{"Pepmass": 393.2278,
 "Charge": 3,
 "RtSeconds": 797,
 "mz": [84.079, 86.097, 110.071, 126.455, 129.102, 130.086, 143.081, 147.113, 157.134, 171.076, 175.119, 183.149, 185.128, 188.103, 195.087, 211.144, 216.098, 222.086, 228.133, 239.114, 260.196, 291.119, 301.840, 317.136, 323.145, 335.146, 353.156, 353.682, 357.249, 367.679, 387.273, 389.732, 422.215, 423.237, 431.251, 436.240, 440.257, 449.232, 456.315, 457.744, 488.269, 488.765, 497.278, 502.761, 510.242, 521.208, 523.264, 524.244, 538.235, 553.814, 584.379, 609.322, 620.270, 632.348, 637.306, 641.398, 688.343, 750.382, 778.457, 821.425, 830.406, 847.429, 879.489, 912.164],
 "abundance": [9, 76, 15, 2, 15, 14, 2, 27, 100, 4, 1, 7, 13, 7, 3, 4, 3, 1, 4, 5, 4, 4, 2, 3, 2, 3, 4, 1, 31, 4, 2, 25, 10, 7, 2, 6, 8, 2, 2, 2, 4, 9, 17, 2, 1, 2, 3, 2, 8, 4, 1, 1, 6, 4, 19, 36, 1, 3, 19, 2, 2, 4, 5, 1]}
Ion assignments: 147.11 (y_1 +K); 260.20 (y_2 +I); 357.25 (y_3 +P); 456.32 (y_4 +V); 584.38 (y_5 +Q); 641.40 (y_6 +G); 778.46 (y_7 +H); 389.73 (y_7(2+)); 440.26 (y_8(2+) +T); 497.28 (y_9(2+) +N); 553.81 (y_10(2+) +I); 185.13 (b_2 +AI); 821.43 (b_8); 129.10 (y_1-18); 130.09 (y_1-17); 431.25 (y_8-18(2+)); 488.27 (y_9-18(2+)); 488.77 (y_9-17(2+)); 157.13 (a_2); 183.15 (int. PI-28); 188.10 (int. NT-28); 195.09 (int. HG); 211.14 (int. PI); 216.10 (int. NT); 228.13 (int. IN); 239.11 (int. TH); 323.15 (int. HGQ); 335.15 (int. NTH-18); 353.16 (int. NTH); 422.22 (int. HGQV); 86.10 (immonium L/I); 110.07 (immonium H)
ID: AINTHGQVPIK, 0.99
Formula: C52H88N16O15
Share of listed intensity explained: 80%
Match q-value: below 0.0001
Protein's organism: Sordaria macrospora

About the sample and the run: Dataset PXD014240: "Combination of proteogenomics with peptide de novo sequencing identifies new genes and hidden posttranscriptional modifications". Origin (species): Sordaria macrospora. Protease: trypsin.